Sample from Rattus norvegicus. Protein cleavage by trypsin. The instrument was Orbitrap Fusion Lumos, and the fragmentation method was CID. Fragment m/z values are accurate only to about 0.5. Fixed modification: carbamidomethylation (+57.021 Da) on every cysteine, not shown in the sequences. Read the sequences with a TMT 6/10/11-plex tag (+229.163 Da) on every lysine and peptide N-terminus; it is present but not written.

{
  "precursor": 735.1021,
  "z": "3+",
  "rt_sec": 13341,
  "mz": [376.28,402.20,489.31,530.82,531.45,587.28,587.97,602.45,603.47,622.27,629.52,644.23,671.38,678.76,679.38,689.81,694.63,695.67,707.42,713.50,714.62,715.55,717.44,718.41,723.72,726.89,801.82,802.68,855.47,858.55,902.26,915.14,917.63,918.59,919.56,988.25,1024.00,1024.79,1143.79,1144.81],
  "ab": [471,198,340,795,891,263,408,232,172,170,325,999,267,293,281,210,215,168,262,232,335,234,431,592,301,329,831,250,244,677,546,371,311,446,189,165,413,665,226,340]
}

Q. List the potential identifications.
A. GDGKEDLIWEILK
Reliability: secure, 99%

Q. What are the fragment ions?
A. 644.23 = b8(2+) | 801.82 = b10(2+) | 530.82 = b6(2+) | 376.28 = y1 | 489.31 = y2 | 917.63 = y5 | 587.28 = b7(2+) | 602.45 = y3 | 713.50 = y4-H2O | 1143.79 = y7 | 694.63 = y9(2+) | 402.20 = b2

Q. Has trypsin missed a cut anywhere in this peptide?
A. It contains 1, located after K4.

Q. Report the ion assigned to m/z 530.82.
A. m/z: 530.82 | Ion: b6(2+) | Description: the first 6 residues (GDGKED), charge 2+